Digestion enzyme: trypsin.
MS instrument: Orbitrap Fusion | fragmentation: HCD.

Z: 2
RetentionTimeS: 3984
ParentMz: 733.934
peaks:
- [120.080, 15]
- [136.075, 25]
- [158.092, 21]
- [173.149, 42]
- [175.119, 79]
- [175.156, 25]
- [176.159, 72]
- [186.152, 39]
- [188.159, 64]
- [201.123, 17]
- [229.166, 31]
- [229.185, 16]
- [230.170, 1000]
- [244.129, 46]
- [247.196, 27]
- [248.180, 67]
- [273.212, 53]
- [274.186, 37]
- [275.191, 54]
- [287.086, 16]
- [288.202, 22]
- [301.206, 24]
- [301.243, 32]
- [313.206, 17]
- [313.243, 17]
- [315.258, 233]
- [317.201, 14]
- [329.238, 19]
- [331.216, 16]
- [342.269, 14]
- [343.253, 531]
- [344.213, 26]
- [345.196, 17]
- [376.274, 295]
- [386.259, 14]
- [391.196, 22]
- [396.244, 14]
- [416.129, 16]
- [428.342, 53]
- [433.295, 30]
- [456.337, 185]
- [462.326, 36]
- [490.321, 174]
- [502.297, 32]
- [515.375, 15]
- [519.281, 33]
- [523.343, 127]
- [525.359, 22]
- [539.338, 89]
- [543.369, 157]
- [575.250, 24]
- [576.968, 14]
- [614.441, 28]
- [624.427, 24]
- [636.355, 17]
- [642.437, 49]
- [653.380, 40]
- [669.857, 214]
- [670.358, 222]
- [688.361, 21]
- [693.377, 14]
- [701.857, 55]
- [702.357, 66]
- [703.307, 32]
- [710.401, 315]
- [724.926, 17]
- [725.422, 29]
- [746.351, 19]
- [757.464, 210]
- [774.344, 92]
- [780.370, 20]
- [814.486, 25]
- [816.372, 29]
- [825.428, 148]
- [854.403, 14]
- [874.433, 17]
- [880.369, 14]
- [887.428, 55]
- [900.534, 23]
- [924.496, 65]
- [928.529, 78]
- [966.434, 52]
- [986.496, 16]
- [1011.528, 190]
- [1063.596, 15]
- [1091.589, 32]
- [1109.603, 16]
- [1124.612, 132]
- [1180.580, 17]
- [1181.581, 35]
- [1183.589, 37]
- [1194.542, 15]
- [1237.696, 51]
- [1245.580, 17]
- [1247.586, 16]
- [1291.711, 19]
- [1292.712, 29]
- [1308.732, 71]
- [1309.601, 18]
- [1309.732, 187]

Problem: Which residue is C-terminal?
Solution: Lysine, i.e. K.

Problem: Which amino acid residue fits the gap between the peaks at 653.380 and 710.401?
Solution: The peaks are 57.021 apart, matching glycine (G) with residue mass 57.021.

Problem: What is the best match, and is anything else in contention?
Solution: (tmt)-LISVDGNYK(tmt)
ID confidence: 99%

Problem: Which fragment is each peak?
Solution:
y_1: 376.274
y_2: 539.338
y_3: 653.380
y_4: 710.401
y_5: 825.428
y_6: 924.496
y_7: 1011.528
y_8: 1124.612
b_1: 343.253
b_2: 456.337
b_3: 543.369
b_4: 642.437
b_5: 757.464
b_6: 814.486
b_7: 928.529
b_8: 1091.589
y_3-NH3: 636.355
y_4-NH3: 693.377
b_3-H2O: 525.359
b_4-H2O: 624.427
a_1: 315.258
a_2: 428.342
a_3: 515.375
a_4: 614.441
a_7: 900.534
a_8: 1063.596
prec-H2O++: 724.926
prec-NH3++: 725.422
int IS: 201.123
imm. Y: 136.075
intact tag: 230.170